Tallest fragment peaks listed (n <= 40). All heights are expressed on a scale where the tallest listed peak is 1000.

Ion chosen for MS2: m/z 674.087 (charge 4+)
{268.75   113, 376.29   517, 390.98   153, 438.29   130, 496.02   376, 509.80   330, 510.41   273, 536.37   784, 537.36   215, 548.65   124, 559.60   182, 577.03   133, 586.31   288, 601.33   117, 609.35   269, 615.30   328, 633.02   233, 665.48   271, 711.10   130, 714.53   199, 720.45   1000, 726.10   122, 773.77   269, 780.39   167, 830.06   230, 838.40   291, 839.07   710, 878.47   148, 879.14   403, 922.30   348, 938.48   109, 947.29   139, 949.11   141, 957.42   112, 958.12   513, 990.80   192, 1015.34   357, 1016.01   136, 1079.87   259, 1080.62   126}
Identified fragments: y1 +K(tmt) (376.29); y2 +C(cam) (536.37); y2(2+) (268.75); y3 +E (665.48); y4 +D (780.39); y4(2+) (390.98); y6 +SA (938.48); y12(2+) (838.40); y12(3+) (559.60); y14(2+) +GC(cam) (947.29); y15(2+) +S (990.80); b3 +(tmt)-HFS (601.33); b4 +I (714.53); b7(2+) +SGC(cam) (509.80); b12(3+) (548.65); b13(2+) +L (878.47); b13(3+) (586.31); b14(2+) +S (922.30); b15(2+) +A (957.42); b16(2+) +D (1015.34); b17(2+) +E (1079.87); b17(3+) (720.45); b9(2+) or b14(3+) (615.30); y2+i (537.36)
Candidate: (tmt)-HFSISGC(cam)PLYHNLSADEC(cam)K(tmt) 0.99
Monoisotopic mass: 2692.3143 Da | Bonds covered: 11 of 18 | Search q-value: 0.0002 | Protein match: Histone acetyltransferase KAT7 (KAT7, O95251) | Location: 203-221 | Species: Homo sapiens

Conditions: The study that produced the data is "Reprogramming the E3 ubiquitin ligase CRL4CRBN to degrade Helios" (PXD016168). Sampled organism(s): Homo sapiens. The digesting enzyme was trypsin. Instrument: Orbitrap Fusion Lumos, CID. The fragment scans are low resolution (about ±0.5 m/z).